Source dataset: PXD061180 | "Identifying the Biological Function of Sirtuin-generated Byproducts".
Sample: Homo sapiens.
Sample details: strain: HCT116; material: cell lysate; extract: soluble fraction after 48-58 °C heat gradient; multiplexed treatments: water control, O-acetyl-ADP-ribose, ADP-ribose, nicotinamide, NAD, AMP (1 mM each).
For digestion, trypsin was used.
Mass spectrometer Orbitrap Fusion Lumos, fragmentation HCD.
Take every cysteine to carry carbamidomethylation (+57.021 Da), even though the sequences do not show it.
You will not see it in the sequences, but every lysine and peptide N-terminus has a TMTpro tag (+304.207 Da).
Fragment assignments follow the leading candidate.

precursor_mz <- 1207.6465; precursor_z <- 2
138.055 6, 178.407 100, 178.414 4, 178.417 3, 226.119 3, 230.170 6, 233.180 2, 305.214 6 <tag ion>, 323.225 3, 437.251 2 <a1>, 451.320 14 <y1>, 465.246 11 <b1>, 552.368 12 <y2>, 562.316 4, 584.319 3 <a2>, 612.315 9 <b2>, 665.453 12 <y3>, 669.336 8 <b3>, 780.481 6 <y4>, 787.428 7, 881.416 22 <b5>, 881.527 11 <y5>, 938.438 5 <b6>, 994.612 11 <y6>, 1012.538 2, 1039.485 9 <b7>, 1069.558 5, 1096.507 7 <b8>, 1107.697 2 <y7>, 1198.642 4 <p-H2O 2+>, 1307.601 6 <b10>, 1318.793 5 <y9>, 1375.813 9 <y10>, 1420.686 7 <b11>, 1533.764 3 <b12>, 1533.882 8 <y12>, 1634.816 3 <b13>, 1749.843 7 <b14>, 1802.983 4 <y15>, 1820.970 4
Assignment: CFGPDGTGPNILTDITK
Assignment confidence: 0.99
Molecular formula: C94[13C]14H174N22[15N]4O33S; Theoretical neutral mass: 2413.2808 Da; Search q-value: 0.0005; Protein: Elongation factor 2 (EEF2, P13639); Protein positions: 651-667; Protein's organism: Homo sapiens; Order taken from the database: P4-D5, P9-N10